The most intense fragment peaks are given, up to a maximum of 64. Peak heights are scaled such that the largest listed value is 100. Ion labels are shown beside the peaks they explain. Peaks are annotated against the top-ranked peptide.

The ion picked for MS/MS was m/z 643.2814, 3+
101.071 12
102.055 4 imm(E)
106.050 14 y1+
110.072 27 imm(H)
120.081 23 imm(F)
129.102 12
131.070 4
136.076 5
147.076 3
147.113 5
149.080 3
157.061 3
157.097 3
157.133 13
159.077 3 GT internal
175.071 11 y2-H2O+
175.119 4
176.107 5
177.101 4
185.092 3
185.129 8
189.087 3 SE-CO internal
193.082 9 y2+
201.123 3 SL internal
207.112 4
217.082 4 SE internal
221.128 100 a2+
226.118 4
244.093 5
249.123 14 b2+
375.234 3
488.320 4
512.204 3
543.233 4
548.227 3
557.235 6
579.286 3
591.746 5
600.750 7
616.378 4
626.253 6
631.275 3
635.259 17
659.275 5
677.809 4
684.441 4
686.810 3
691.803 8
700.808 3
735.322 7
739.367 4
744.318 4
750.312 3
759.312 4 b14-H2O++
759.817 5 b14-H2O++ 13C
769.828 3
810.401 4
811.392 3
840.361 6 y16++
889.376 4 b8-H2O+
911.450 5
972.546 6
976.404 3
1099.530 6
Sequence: TFSEGTHFTESHSSLSSS [0.45]

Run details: The biological material was derived from Homo sapiens. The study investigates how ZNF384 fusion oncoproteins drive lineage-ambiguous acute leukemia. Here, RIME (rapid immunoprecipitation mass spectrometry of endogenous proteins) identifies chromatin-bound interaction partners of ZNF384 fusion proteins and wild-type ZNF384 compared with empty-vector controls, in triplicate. Proteins were subjected to digestion with trypsin. The instrument was Q Exactive, and the fragmentation method was HCD.